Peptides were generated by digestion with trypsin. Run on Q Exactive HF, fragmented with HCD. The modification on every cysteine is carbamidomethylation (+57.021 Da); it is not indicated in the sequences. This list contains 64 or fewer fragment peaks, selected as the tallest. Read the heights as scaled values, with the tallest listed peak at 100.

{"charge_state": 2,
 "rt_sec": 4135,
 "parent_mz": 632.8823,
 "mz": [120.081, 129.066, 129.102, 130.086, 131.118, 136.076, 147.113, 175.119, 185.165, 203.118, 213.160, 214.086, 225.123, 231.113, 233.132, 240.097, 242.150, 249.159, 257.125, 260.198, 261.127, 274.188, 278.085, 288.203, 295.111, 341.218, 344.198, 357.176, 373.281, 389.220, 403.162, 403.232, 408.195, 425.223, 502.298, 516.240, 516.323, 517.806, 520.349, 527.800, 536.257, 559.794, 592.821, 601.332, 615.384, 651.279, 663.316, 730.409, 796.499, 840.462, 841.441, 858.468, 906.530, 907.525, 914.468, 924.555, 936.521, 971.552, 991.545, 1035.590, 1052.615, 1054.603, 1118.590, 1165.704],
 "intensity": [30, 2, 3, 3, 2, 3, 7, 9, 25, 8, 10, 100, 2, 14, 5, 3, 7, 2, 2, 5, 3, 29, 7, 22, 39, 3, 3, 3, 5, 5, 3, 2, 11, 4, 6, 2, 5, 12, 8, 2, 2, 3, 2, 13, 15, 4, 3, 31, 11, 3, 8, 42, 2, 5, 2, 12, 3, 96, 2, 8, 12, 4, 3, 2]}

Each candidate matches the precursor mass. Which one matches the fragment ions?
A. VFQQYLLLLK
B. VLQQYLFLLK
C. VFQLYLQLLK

B. Matched b and y ions by option: 4 for A, 10 for B and 4 for C.

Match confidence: fairly confident, 90%
Ions assigned: 120.081 [immonium F] | 185.165 [a(2)] | 924.555 [y(7)] | 1052.615 [y(8)] | 796.499 [y(6)] | 213.160 [b(2)] | 1035.590 [y(8)-17] | 520.349 [y(4)] | 147.113 [y(1)] | 373.281 [y(3)] | 907.525 [y(7)-17] | 260.198 [y(2)] | 136.076 [immonium Y] | 341.218 [b(3)] | 130.086 [y(1)-17] | 129.102 [y(1)-18] | 1165.704 [y(9)]